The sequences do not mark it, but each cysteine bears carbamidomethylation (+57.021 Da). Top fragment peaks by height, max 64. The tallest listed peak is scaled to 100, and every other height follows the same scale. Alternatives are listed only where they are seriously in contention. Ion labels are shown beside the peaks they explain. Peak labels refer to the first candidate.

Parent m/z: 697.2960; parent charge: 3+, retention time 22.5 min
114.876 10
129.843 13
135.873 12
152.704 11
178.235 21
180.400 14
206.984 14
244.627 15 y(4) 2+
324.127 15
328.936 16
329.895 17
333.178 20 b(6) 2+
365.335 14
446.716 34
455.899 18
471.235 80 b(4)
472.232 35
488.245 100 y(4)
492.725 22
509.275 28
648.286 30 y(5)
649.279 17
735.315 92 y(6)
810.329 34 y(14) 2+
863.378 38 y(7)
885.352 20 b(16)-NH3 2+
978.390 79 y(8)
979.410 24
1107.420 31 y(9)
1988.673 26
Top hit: QRGEPPSCAEDQSCPSER, high, 90%
Modifications: only the fixed ones
Formula: C80H128N28O34S2
Calculated mass: 2088.8589 Da
Mass error: +3.5 ppm
Backbone bonds with an ion: 8 of 17
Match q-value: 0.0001
Residues whose order the peaks leave open: Q1-E4, S7-A9, P15-R18

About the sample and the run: Protease used: trypsin. Spectra from Orbitrap Fusion Lumos, fragmentation method HCD.